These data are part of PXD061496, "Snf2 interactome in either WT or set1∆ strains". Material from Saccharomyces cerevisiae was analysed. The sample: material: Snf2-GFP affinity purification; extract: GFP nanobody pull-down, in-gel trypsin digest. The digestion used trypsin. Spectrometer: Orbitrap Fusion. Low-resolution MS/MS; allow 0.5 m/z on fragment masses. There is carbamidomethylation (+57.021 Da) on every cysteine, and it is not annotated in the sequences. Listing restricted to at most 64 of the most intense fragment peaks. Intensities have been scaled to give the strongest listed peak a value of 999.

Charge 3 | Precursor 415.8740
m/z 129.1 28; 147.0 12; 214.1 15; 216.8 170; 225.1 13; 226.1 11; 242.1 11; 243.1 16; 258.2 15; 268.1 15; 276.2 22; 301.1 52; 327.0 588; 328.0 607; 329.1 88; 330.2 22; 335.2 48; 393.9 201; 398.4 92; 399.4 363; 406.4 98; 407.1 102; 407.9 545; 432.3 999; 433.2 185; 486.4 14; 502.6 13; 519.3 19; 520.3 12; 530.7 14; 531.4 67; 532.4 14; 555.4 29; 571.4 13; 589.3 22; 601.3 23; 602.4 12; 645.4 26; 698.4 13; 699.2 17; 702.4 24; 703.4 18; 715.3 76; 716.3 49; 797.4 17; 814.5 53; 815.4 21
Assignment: NKENDNVPSTK [99%]
Modified residues: none; Monoisotopic mass: 1244.5997 Da; Matched intensity: 47%; Bond coverage: 4 of 10; Organism: Saccharomyces cerevisiae; Observed mass: 1244.600 Da
Ions assigned:
mz,ion
432.3,y4
407.9,b7++
433.2,y4 isotope
216.8,y4++
715.3,b6
531.4,y5
814.5,b7
301.1,b5++
335.2,y3
129.1,y1-H2O
645.4,y6
601.3,b5
815.4,b7 isotope
532.4,y5 isotope
602.4,b5 isotope